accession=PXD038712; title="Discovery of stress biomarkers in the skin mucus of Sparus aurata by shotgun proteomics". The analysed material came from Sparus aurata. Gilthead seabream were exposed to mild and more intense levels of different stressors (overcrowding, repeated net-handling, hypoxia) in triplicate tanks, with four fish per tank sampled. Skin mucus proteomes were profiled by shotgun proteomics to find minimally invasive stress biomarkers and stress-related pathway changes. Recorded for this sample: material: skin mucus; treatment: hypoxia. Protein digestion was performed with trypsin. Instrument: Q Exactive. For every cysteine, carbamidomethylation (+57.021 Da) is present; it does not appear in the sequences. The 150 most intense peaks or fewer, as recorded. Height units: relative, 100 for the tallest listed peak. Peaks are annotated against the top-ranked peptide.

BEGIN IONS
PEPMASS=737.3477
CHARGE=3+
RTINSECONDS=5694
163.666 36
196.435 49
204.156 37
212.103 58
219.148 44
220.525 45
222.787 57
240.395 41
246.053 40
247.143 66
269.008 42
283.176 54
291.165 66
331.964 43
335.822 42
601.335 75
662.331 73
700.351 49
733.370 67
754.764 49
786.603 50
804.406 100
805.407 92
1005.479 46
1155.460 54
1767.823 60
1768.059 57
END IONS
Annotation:
ion	m/z
a2	219.148
b2	247.143
y3	291.165
y6	662.331
y7	733.370
y8	804.406
y8 M+1	805.407
Peptide matches: {"VFIGEECVGGGSDVAALEESGK": "uncertain"}
Precursor neutral mass: 2209.021 Da